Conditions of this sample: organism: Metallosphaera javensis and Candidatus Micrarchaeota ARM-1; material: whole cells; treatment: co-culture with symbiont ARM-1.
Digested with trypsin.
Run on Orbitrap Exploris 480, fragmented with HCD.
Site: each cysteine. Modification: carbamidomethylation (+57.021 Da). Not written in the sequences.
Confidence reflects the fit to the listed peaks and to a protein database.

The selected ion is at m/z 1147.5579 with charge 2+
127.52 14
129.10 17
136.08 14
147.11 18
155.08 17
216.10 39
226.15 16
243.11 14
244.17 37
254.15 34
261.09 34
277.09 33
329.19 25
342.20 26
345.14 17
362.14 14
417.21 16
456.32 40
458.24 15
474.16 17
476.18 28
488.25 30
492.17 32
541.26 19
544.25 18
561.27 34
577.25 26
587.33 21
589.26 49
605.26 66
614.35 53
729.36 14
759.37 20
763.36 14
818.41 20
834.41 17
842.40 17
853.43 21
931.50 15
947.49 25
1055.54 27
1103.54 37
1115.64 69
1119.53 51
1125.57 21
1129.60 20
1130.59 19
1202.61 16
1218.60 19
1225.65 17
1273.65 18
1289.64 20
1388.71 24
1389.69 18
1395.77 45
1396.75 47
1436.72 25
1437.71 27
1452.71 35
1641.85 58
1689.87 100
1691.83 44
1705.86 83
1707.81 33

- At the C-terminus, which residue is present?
  That is lysine (K).

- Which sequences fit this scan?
  METNLPGVYAVGDIASVEGM(ox)PK
Match confidence: 98%

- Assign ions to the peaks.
  - 1705.86: y17
- 1641.85: y17-CH4SO
- 1119.53: y11
- 589.26: b5
- 244.17: y2
- 1452.71: y14
- 261.09: b2
- 254.15: int PGV
- 561.27: a5
- 488.25: int PGVYA
- 476.18: b4
- 1055.54: y11-CH4SO
- 947.49: y9
- 1388.71: y14-CH4SO
- 853.43: y17++
- 1289.64: y13
- 1218.60: y12
- 147.11: y1
- 834.41: y8
- 842.40: b8
- 129.10: y1-H2O
- 345.14: int ETN
- 417.21: int PGVY
- 226.15: y2-H2O
- 763.36: y7
- 362.14: b3
- 136.08: imm Y

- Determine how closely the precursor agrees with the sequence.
  The calculated m/z equals 1147.5558; accordingly, the error equals +1.8 ppm.

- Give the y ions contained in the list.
  y1, y2, y7, y8, y9, y11, y12, y13, y14 and y17.

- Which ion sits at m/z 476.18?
  That peak, m/z 476.18, is b4: the first 4 residues (METN), charge 1+.